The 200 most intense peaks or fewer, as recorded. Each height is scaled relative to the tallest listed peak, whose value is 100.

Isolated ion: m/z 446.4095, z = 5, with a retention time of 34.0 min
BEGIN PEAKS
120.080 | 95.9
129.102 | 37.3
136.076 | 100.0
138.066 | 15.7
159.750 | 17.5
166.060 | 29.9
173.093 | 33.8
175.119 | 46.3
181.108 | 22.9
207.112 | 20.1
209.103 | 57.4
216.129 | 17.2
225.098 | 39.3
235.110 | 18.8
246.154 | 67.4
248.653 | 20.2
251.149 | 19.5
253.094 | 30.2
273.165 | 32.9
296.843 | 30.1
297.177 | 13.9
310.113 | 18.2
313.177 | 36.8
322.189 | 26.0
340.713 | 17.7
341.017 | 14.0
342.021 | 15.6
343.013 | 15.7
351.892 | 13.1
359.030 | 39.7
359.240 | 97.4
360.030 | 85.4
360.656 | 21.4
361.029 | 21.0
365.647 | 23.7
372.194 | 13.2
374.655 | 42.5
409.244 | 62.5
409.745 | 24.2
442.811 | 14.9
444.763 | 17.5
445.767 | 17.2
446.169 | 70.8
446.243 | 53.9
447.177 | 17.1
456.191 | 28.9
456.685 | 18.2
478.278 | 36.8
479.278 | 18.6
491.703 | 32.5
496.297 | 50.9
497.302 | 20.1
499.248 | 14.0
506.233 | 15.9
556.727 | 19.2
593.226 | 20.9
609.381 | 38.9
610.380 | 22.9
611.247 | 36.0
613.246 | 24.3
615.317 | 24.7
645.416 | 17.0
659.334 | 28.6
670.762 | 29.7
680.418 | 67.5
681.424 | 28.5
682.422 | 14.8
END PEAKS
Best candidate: (+27.99)-HSGVSDHYAENDAHALHLAR (prob. 0.45); else HS(+27.99)GVSDHYAENDAHALHLAR (prob. 0.25); else HSGVS(+27.99)DHYAENDAHALHLAR (prob. 0.15); else something unlisted (prob. 0.15)
The peaks do not settle the modification site.
Source protein: Propionyl CoA carboxylase beta subunit (lpg1827, Q5ZUH1) | Position in protein: 241-260 | Taxon: Legionella pneumophila | Neutral mass: 2227.011 Da
Fragment ions for the leading candidate: 136.08 -> imm Y, 138.07 -> a1, 166.06 -> b1, 175.12 -> y1, 181.11 -> internal AH-CO, 209.10 -> internal AH, 225.10 -> a2, 246.15 -> y2, 248.65 -> y4++, 251.15 -> internal LH, 253.09 -> b2, 273.17 -> y7+++, 296.84 -> y8+++, 297.18 -> y8+++ isotope, 310.11 -> b3, 322.19 -> internal HAL, 340.71 -> y6++, 359.24 -> y3, 365.65 -> b7-H2O++, 374.66 -> b7++, 409.24 -> y7++, 409.75 -> y7++ isotope, 442.81 -> p-H2O^5, 444.76 -> y8++, 456.19 -> b8++, 491.70 -> b9++, 496.30 -> y4, 497.30 -> y4 isotope, 593.23 -> b6-H2O, 609.38 -> y5, 610.38 -> y5 isotope, 611.25 -> b6, 613.25 -> b11++, 659.33 -> y12++, 670.76 -> b12++, 680.42 -> y6, 681.42 -> y6 isotope, 682.42 -> y6 2nd isotope

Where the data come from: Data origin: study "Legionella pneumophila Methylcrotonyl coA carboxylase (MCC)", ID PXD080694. Species in the dataset: Legionella pneumophila subsp. pneumophila and Legionella pneumophila subsp. pneumophila str. Philadelphia 1. Sample conditions: strain: Philadelphia 1 (ATCC 33152); extract: StrepXT affinity purification, SDS-PAGE gel band. The digesting enzyme was trypsin. Measured on Orbitrap Exploris 240.